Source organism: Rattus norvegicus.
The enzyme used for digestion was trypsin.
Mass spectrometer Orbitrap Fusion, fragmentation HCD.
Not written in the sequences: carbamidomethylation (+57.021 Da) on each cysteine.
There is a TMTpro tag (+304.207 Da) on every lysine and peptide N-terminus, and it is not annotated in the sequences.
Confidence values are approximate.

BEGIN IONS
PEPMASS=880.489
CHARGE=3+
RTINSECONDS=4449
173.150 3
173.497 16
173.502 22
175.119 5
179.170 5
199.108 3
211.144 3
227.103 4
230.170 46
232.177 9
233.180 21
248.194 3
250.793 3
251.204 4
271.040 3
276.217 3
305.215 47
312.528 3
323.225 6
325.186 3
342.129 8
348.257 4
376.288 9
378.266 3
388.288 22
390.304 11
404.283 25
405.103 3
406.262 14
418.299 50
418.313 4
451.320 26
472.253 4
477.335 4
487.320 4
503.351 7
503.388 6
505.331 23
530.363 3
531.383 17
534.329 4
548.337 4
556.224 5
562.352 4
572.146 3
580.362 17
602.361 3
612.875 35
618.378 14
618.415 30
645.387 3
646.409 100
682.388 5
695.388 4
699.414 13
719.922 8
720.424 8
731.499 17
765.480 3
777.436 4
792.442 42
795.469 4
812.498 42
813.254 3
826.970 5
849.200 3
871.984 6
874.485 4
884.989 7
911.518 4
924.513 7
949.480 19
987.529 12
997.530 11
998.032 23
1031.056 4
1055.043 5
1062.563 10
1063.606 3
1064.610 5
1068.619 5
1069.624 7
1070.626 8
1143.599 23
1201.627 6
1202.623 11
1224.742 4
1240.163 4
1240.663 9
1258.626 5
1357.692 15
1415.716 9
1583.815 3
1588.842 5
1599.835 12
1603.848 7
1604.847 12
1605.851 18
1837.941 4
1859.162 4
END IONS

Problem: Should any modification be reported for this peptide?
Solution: Negative.

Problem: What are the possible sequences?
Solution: LLDPEDVDVDKPDEK
Match confidence: high

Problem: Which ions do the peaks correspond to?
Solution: y1 +K = 451.320, y2 +E = 580.362, y3 +D = 695.388, y4 +P = 792.442, y5 +K = 1224.742, y5²⁺ = 612.875, y7²⁺ +VD = 719.922, y8²⁺ +D = 777.436, y9²⁺ +V = 826.970, y12²⁺ +PED = 997.530, y13²⁺ +D = 1055.043, b1 +L = 418.299, b2 +L = 531.383, b3 +D = 646.409, b6 +PED = 987.529, b8 +VD = 1201.627, b10 +VD = 1415.716, b11²⁺ +K = 924.513, y2-H2O = 562.352, a1 = 390.304, a2 = 503.388, a3 = 618.415, precursor-H2O³⁺ = 874.485, internal-DPE = 342.129, internal-PEDVD = 556.224, internal-DKP = 645.387, tag ion = 305.215, y7²⁺+i = 720.424, y12²⁺+i = 998.032

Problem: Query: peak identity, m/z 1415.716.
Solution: That's b10 at m/z 1415.716, in other words the first 10 residues (LLDPEDVDVD), charge 1+.